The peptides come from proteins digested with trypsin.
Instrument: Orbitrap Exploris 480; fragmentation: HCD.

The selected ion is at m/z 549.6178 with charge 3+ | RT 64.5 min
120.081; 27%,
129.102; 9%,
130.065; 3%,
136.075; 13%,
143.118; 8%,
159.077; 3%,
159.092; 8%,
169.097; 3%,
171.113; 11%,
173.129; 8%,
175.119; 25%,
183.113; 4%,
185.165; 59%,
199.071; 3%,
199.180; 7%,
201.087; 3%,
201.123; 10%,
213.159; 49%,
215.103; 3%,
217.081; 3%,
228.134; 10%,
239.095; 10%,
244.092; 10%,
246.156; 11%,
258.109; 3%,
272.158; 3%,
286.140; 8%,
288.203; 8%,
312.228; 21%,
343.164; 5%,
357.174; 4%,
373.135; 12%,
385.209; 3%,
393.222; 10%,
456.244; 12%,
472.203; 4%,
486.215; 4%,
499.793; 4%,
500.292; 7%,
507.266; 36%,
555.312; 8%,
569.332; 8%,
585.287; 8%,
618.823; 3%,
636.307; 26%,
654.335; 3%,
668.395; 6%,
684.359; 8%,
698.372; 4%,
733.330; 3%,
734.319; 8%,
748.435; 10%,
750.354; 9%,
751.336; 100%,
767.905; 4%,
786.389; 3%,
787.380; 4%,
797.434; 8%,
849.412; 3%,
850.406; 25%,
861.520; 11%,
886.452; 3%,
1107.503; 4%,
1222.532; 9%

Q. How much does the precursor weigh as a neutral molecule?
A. Taking the proton mass 1.00728 off the m/z and then multiplying by 3 gives 1645.832 Da.

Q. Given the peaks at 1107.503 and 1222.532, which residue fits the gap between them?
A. That is a gap of 115.029, so it matches aspartate (D) (residue mass 115.027).

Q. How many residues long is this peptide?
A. Number of residues: 15.

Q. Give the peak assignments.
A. 120.081 = imm F, 175.119 = y1, 185.165 = a2, 201.087 = AE internal, 213.159 = b2, 215.103 = VN[+0.9840] internal, 244.092 = EN internal, 246.156 = y2, 258.109 = GAE internal, 286.140 = IDG internal, 312.228 = b3, 357.174 = IDGA internal, 373.135 = DGAE internal, 385.209 = VIDG internal, 393.222 = y3, 507.266 = y4, 636.307 = y5, 668.395 = b7, 733.330 = y6-H2O, 751.336 = y6, 797.434 = b8, 850.406 = y7, 1107.503 = y10, 1222.532 = y11

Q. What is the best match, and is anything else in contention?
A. VLVIDGAEVN[+0.9840]ENFAR
Match probability: 0.99
Close rivals: none

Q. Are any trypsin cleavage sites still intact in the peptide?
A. No missed cleavages.